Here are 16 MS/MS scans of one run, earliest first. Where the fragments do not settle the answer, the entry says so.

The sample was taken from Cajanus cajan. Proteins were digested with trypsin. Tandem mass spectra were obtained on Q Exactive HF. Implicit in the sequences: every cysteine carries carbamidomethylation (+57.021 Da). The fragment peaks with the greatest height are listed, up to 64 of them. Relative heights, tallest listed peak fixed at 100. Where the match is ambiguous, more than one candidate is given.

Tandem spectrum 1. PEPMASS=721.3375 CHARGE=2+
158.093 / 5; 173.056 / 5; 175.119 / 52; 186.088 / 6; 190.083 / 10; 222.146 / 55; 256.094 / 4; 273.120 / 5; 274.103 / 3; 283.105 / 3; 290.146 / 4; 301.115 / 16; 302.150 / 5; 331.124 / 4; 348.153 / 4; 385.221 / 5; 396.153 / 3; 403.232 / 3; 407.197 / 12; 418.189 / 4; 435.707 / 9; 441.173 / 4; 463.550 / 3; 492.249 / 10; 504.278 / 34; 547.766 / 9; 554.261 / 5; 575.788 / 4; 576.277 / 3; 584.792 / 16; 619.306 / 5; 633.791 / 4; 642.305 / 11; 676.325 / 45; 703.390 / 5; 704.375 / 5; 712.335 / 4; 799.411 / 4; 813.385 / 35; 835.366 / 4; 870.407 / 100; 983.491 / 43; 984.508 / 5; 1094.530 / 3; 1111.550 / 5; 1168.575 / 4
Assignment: GTN[Deamidated]GQLGHGDTIDR
Match confidence: 0.99
Monoisotopic mass: 1440.6593 Da
From protein: E3 ubiquitin-protein ligase HERC4 (KK1_030914, A0A151RY49)
Location: 351-364
Taxon: Cajanus cajan
Fragment annotation:
ion	m/z
y1-NH3	158.093
int(N[Deamidated]G)	173.056
y1	175.119
int(GQ)	186.088
b3-H2O	256.094
y2-NH3	273.120
b3	274.103
y2	290.146
int(N[Deamidated]GQ)	301.115
b4	331.124
y3-H2O	385.221
y3	403.232
y7²⁺	407.197
y8²⁺	435.707
b5-H2O	441.173
y9²⁺	492.249
y4	504.278
y10-NH3²⁺	547.766
b6-H2O	554.261
y11-H2O²⁺	575.788
y11-NH3²⁺	576.277
y11²⁺	584.792
y5	619.306
y12-NH3²⁺	633.791
y12²⁺	642.305
y6	676.325
parent-H2O²⁺	712.335
y7	813.385
y8	870.407
y9	983.491
y10-NH3	1094.530
y10	1111.550
y11	1168.575

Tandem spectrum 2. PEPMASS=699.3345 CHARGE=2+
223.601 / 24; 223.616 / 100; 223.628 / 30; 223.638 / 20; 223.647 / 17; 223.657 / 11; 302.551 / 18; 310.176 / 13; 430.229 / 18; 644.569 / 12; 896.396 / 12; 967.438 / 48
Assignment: SDKVAEAEQEYK isolated at M+1
Match confidence: 0.90
Monoisotopic mass: 1395.6518 Da
From protein: Sorting nexin-2 (KK1_006554, A0A151U3N0)
Location: 274-285
Taxon: Cajanus cajan
Fragment annotation:
ion	m/z
y2	310.176
b4	430.229
y7	896.396
y8	967.438

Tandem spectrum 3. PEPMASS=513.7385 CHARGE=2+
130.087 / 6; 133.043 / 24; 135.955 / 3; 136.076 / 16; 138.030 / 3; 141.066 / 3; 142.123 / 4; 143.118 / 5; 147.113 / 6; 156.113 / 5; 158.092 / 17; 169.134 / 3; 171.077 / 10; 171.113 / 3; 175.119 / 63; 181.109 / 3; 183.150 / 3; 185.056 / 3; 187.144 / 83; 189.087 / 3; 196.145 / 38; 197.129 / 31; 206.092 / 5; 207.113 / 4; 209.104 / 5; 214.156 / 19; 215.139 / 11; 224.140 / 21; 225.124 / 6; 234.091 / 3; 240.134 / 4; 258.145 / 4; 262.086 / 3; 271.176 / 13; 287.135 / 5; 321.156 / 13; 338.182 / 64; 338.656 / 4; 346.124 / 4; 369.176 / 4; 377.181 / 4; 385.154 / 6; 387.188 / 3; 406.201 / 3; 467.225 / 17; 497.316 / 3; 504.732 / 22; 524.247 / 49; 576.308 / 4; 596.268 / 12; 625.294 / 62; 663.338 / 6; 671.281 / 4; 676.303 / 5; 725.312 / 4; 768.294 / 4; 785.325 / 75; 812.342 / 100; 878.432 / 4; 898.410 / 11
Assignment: QLCTGEYR
Match confidence: 0.99
Monoisotopic mass: 1025.4600 Da
Fragment annotation:
ion	m/z
Imm-C(cam)	133.043
Imm-Y	136.076
y1-NH3	158.092
y1	175.119
a2	214.156
b2-H2O	224.140
b2-NH3	225.124
int(CT-CO)	234.091
int(CT)	262.086
y2-NH3	321.156
y2	338.182
b3-NH3	385.154
y3	467.225
parent-H2O²⁺	504.732
y4	524.247
y5	625.294
b6-H2O	671.281
y6-NH3	768.294
y6	785.325
y7	898.410

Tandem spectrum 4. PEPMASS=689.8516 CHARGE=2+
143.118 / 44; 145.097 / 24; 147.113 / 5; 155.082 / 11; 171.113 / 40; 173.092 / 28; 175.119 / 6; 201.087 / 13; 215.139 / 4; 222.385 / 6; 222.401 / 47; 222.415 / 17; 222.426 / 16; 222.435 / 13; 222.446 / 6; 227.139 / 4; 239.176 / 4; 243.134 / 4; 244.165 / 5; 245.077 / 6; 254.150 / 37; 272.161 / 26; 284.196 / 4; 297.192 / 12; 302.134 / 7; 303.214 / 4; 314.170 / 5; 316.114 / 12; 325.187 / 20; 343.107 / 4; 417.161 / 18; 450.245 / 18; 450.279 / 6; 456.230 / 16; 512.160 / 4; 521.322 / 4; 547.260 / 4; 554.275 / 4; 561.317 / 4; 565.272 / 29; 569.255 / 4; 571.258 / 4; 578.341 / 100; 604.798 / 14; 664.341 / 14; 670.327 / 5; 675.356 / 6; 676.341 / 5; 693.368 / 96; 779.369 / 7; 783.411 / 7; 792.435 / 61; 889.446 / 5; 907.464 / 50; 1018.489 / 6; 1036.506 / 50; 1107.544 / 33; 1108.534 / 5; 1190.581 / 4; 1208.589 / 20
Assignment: GLTAEDVN[Deamidated]GAFRK
Match confidence: 0.99
Monoisotopic mass: 1377.6888 Da
From protein: Glyceraldehyde-3-phosphate dehydrogenase (KK1_019487, A0A151TCW6)
Location: 333-345
Taxon: Cajanus cajan
Fragment annotation:
ion	m/z
a2	143.118
int(TA-CO)	145.097
y1	147.113
int(TA-H2O)	155.082
b2	171.113
int(TA)	173.092
int(AE)	201.087
int(LT)	215.139
a3	244.165
int(ED)	245.077
b3-H2O	254.150
b3	272.161
int(TAE)	302.134
y2	303.214
int(AED)	316.114
b4-H2O	325.187
int(TAED)	417.161
y3	450.279
y4	521.322
y10²⁺	554.275
y5-NH3	561.317
b6-H2O	569.255
y5	578.341
y11²⁺	604.798
y6-NH3	676.341
y6	693.368
y7	792.435
y8-H2O	889.446
y8	907.464
y9-H2O	1018.489
y9	1036.506
y10	1107.544
y11-H2O	1190.581
y11	1208.589

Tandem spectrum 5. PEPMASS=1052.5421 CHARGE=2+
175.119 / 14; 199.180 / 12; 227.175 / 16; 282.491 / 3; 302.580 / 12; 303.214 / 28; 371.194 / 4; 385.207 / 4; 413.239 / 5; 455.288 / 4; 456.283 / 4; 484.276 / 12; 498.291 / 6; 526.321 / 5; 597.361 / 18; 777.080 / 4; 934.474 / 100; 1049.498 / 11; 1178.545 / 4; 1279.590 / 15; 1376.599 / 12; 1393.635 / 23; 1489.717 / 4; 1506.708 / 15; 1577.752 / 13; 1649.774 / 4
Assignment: LIVEAALNTEDPQYQDKR isolated at M+1
Match confidence: 0.99
Monoisotopic mass: 2102.0644 Da
From protein: Rubisco LSMT substrate-binding domain-containing protein (KK1_034196, A0A151RP58)
Location: 338-355
Taxon: Cajanus cajan
Fragment annotation:
ion	m/z
y1	175.119
a2	199.180
b2	227.175
y2	303.214
int(VEAA)	371.194
int(EAAL)	385.207
int(IVEA)	413.239
b4	455.288
b5	526.321
b6	597.361
y7	934.474
y8	1049.498
y9	1178.545
y10	1279.590
y11-NH3	1376.599
y11	1393.635
y12	1506.708
y13	1577.752

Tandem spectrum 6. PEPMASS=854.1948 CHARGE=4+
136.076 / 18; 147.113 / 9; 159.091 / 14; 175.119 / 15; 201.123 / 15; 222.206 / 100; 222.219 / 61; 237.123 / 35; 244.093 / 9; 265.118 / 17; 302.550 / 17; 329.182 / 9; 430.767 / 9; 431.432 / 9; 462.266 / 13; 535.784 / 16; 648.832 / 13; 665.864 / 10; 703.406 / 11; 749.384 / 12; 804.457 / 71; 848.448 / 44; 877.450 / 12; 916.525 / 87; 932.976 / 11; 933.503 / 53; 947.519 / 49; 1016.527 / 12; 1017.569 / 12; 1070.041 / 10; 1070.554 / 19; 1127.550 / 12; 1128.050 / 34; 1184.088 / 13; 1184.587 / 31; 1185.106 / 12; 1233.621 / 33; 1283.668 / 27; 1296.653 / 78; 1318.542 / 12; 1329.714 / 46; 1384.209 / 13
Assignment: KYGADITVVVIDEQQKESLPEHETQLSSIR isolated at M+1
Match confidence: 0.90
Monoisotopic mass: 3411.7522 Da
From protein: UspA domain-containing protein (KK1_038887, A0A151RBM4)
Location: 113-142
Taxon: Cajanus cajan
Fragment annotation:
ion	m/z
Imm-Y	136.076
y1	175.119
int(TV)	201.123
int(GAD)	244.093
int(QLS)	329.182
y4	462.266
y9²⁺	535.784
y11²⁺	648.832
y6	703.406
b7	749.384
y7	804.457
b8	848.448
y15²⁺	877.450
y16-NH3²⁺	932.976
y8	933.503
b9	947.519
y18²⁺	1070.041
y9	1070.554
y19²⁺	1127.550
y19²⁺+i	1128.050
y20²⁺	1184.088
y20²⁺+i	1184.587
y21²⁺	1233.621
y11	1296.653

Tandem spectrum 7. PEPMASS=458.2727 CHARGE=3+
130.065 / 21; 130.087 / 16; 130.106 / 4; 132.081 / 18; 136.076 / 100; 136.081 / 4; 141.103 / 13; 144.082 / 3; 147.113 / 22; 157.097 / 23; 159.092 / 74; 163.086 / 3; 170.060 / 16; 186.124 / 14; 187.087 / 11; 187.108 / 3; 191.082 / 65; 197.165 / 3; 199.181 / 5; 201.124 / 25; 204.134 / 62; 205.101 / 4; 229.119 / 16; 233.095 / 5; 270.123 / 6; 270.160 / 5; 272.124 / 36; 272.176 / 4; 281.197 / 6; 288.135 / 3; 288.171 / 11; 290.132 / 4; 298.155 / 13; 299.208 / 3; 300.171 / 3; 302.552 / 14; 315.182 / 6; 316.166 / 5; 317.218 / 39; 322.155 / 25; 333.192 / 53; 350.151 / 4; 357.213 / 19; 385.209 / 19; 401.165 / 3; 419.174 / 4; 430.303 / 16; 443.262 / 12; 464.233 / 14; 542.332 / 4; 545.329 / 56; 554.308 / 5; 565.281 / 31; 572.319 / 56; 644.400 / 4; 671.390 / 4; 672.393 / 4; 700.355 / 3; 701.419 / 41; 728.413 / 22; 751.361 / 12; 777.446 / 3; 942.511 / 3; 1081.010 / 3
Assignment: KWISGVGVDLIGK isolated at M+1
Match confidence: 0.99
Monoisotopic mass: 1370.7922 Da
From protein: Ribulose bisphosphate carboxylase/oxygenase activase, chloroplastic (KK1_029791, A0A151S137)
Location: 347-359
Taxon: Cajanus cajan
Fragment annotation:
ion	m/z
y1-NH3	130.087
y1	147.113
Imm-W	159.092
y2-H2O	186.124
y2-NH3	187.108
y2	204.134
int(GVD)	272.124
b2-NH3	298.155
y3-H2O	299.208
b2	315.182
y3	317.218
int(ISGV)	357.213
int(GVDL)	385.209
y4	430.303
y5	545.329
b5-H2O	554.308
b5	572.319
y6	644.400
b6	671.390
b6+i	672.393
y7	701.419
b7	728.413
b9	942.511

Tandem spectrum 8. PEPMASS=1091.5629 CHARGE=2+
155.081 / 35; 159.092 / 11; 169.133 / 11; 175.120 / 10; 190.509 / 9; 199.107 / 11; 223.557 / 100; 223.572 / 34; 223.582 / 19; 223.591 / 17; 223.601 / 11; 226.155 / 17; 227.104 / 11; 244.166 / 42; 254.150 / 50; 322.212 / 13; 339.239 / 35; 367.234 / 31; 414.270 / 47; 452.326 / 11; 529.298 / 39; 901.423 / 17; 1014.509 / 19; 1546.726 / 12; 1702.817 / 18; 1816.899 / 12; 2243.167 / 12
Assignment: GPVLLSDSSQALLNEEN[Deamidated]GLPK
Match confidence: 0.90
Monoisotopic mass: 2181.1165 Da
From protein: Diphosphomevalonate decarboxylase (KK1_008346, A0A151TQ60)
Location: 401-421
Taxon: Cajanus cajan
Fragment annotation:
ion	m/z
b2	155.081
a3	226.155
y2	244.166
b3	254.150
y3-H2O	339.239
b4	367.234
y4	414.270
y5	529.298
y8	901.423
y9	1014.509
y16	1702.817

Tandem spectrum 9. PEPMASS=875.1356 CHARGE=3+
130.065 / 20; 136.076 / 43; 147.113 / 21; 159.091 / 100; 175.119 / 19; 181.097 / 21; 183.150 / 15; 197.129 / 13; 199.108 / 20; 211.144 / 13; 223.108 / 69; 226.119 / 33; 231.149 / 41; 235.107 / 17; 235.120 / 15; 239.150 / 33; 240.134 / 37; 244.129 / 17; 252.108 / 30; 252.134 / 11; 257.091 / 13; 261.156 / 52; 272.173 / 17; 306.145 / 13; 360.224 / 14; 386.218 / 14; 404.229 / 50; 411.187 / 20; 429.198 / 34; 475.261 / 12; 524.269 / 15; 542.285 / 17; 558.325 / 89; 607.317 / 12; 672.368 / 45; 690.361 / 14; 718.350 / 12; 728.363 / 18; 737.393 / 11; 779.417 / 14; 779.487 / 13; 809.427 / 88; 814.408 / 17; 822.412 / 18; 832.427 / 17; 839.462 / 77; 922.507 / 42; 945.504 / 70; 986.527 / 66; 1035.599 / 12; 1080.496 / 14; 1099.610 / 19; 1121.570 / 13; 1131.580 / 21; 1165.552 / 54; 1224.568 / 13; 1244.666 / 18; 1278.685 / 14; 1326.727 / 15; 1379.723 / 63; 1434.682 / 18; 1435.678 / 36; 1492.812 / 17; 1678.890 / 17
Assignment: KQFPSE[Methyl]TIWITNEIIHNPTVNK
Match confidence: 0.85
Competing matches: none of these (0.15)
Monoisotopic mass: 2622.3806 Da
From protein: 4-hydroxy-3-methylbut-2-enyl diphosphate reductase (KK1_012327, A0A151TG73)
Location: 127-148
Taxon: Cajanus cajan
Fragment annotation:
ion	m/z
y1	147.113
Imm-W	159.091
int(PT-H2O)	181.097
int(PT)	199.108
b2-H2O	239.150
b2-NH3	240.134
y2-NH3	244.129
int(HN)	252.108
y2	261.156
y3	360.224
b3-H2O	386.218
b3	404.229
int(PSE[Methyl]T)	429.198
int(PSE[Methyl]TI)	542.285
y5	558.325
y6	672.368
y12²⁺	690.361
int(PSE[Methyl]TIW)	728.363
y7	809.427
b7-H2O	814.408
b7	832.427
y8	922.507
b8	945.504
y9	1035.599
b9	1131.580
b10	1244.666
y11	1278.685
y12	1379.723
y13	1492.812
y14	1678.890

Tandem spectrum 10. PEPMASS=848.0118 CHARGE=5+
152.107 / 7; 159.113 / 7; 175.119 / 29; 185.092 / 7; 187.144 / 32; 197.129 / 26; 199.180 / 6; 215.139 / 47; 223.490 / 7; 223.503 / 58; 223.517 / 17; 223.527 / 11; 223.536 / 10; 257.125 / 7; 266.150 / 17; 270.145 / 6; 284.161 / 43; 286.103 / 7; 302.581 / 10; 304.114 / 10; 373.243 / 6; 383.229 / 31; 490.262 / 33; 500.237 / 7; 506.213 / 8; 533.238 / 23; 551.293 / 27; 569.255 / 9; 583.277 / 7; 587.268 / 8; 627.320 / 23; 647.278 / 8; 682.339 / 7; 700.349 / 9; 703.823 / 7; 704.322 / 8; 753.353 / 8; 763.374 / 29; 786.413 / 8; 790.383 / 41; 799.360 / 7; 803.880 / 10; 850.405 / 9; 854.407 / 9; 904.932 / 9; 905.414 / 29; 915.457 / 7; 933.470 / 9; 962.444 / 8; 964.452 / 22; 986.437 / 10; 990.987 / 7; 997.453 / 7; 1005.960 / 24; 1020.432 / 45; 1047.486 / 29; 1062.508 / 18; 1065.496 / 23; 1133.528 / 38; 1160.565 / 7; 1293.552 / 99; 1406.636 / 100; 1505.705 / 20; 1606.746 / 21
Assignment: LTSVFGGAAEPPKGGNPDSNTLISDTTTVICLDDYHSLDR isolated at M+2
Match confidence: 0.85
Competing matches: none of these (0.15)
Monoisotopic mass: 4233.0172 Da
From protein: Phosphoribulokinase (KK1_000611, A0A151SI13)
Location: 85-124
Taxon: Cajanus cajan
Fragment annotation:
ion	m/z
y1	175.119
a2	187.144
b2-H2O	197.129
b2	215.139
int(GGAA)	257.125
b3-H2O	284.161
int(SDT-H2O)	286.103
int(SDT)	304.114
b4-H2O	383.229
y4	490.262
int(PPKGGN)	551.293
y5	627.320
y10²⁺	647.278
y11²⁺	703.823
y11²⁺+i	704.322
y12²⁺	753.353
b9-H2O	786.413
y6	790.383
y13²⁺	803.880
y14²⁺	854.407
y15²⁺	904.932
y7	905.414
b10-H2O	915.457
b10	933.470
y16²⁺	962.444
y17-NH3²⁺	997.453
y17²⁺	1005.960
y8	1020.432
y18²⁺	1062.508
y9	1133.528
y20-H2O²⁺	1160.565
y10	1293.552
y11	1406.636
y12	1505.705
y13	1606.746

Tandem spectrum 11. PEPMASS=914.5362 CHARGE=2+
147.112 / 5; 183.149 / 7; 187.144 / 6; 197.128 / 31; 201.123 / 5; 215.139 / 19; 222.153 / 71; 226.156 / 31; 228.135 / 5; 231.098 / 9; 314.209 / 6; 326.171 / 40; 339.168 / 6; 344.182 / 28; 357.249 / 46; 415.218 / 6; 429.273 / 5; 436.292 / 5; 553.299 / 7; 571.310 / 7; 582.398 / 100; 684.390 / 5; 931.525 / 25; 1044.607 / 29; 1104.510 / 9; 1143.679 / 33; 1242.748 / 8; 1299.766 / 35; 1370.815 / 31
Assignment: ITEIAGVVLSFDPKPIK isolated at M+1
Match confidence: 0.99
Monoisotopic mass: 1826.0553 Da
From protein: Glutamine synthetase (KK1_020174, A0A151U9S3)
Location: 224-240
Taxon: Cajanus cajan
Fragment annotation:
ion	m/z
y1	147.112
a2	187.144
b2-H2O	197.128
int(LS)	201.123
b2	215.139
int(PK)	226.156
int(AGV)	228.135
int(TE)	231.098
b3-H2O	326.171
b3	344.182
y3	357.249
int(TEIA)	415.218
int(PKPI)	436.292
y5	582.398
b7	684.390
y8	931.525
y9	1044.607
y10	1143.679
y11	1242.748
y12	1299.766
y13	1370.815

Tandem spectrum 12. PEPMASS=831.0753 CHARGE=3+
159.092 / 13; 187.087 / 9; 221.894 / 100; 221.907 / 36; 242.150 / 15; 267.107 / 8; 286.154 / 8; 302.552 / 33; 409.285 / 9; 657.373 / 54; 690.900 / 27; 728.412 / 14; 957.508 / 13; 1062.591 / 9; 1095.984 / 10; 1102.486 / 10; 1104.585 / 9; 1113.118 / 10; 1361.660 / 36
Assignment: AGIVWINCSQPCFTQAPWGGIK isolated at M+1
Match confidence: 0.90
Monoisotopic mass: 2489.1984 Da
From protein: aminobutyraldehyde dehydrogenase (KK1_039741, A0A151R9E8)
Location: 442-463
Taxon: Cajanus cajan
Fragment annotation:
ion	m/z
Imm-W	159.092
b3	242.150
y6	657.373
y7	728.412
y9	957.508
y10	1104.585
y12	1361.660

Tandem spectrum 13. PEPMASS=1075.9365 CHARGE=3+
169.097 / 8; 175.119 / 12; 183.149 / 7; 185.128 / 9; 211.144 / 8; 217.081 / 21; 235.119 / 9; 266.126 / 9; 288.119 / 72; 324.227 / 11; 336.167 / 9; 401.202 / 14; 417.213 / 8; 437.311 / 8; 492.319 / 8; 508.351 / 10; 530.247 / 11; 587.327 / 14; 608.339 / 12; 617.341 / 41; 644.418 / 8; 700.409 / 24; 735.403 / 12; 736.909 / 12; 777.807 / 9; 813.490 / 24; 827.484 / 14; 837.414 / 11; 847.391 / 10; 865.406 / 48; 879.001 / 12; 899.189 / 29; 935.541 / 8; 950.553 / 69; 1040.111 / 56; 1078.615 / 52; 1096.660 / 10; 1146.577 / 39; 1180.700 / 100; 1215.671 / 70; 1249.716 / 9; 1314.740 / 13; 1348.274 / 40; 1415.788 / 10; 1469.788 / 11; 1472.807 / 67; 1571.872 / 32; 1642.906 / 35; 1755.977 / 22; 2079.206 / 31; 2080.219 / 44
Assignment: SEALEPTHPAIPILLAVGTVHQHLIQNGLR isolated at M+1
Match confidence: 0.99
Monoisotopic mass: 3223.7830 Da
From protein: glutamate synthase (ferredoxin) (KK1_032080, A0A151RUY7)
Location: 711-740
Taxon: Cajanus cajan
Fragment annotation:
ion	m/z
int(PA)	169.097
y1	175.119
int(IP-CO)	183.149
int(AL)	185.128
int(IP)	211.144
b2	217.081
int(HP)	235.119
int(HQ)	266.126
b3	288.119
int(IPI)	324.227
int(PTH)	336.167
b4	401.202
int(IPIL)	437.311
int(PAIPI)	492.319
int(PILLA)	508.351
b5	530.247
y5	587.327
y10²⁺	608.339
int(PTHPAI)	617.341
y6	700.409
b14²⁺	735.403
y13²⁺	736.909
y7	813.490
a8	837.414
b8-H2O	847.391
b8	865.406
y8	950.553
y19²⁺	1040.111
y9	1078.615
y20²⁺	1096.660
b11	1146.577
y22²⁺	1180.700
y10	1215.671
y11	1314.740
y25²⁺	1348.274
y12	1415.788
b14	1469.788
y13	1472.807
y14	1571.872
y15	1642.906
y16	1755.977
y19	2079.206
y19+i	2080.219

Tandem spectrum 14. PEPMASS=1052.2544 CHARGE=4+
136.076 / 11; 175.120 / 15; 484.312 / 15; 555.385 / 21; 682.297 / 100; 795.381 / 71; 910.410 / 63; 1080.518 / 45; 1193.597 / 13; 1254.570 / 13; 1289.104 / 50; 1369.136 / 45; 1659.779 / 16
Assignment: VKLLTPEGPQEFECPDDVYIVDHAEELGIDLPYSCR isolated at M+2
Match confidence: 0.60
Competing matches: none of these (0.40)
Fragment annotation:
ion	m/z
Imm-Y	136.076
y1	175.120
b5	555.385
y5	682.297
y6	795.381
y7	910.410
y9	1080.518
y10	1193.597
y14	1659.779

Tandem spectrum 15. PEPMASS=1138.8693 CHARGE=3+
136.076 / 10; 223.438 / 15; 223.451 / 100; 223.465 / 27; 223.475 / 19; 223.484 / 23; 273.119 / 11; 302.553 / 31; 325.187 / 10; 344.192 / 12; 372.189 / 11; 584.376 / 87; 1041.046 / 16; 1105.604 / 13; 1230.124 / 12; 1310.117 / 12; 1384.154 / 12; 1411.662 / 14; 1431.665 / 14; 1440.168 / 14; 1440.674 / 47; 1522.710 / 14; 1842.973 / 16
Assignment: VSGGAYGGFCDFDTHSGVFSFLSYRDPNLLK isolated at M+1
Match confidence: 0.60
Competing matches: none of these (0.40)
Fragment annotation:
ion	m/z
Imm-Y	136.076
int(SGGA)	273.119
int(PNL)	325.187
a5	344.192
b5	372.189
y5	584.376
y18²⁺	1041.046
y9	1105.604
y24²⁺	1411.662
y25-NH3²⁺	1431.665
y25²⁺	1440.168
y25²⁺+i	1440.674
y16	1842.973

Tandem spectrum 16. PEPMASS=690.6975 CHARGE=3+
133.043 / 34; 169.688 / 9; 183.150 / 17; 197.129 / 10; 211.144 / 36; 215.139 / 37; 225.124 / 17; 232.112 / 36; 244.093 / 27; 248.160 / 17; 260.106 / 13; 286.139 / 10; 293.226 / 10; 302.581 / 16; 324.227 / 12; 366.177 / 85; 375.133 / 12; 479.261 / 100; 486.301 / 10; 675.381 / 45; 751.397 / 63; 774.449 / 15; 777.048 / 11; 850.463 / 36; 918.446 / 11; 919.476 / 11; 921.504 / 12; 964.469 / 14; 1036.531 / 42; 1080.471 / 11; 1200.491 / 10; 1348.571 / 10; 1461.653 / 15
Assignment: DLHLPVVCVDAVDQFLTK isolated at M+1
Match confidence: 0.99
Monoisotopic mass: 2068.0663 Da
From protein: GMP synthase [glutamine-hydrolyzing] (KK1_011888, A0A151TF62)
Location: 276-293
Taxon: Cajanus cajan
Fragment annotation:
ion	m/z
Imm-C(cam)	133.043
int(LP-CO)	183.150
int(PV)	197.129
int(LP)	211.144
int(LT)	215.139
int(VC-CO)	232.112
int(DQ)	244.093
y2	248.160
int(VC)	260.106
int(VDA)	286.139
b3	366.177
int(CVD)	375.133
b4	479.261
b6	675.381
y6	751.397
b7	774.449
y7	850.463
y8	921.504
y9	1036.531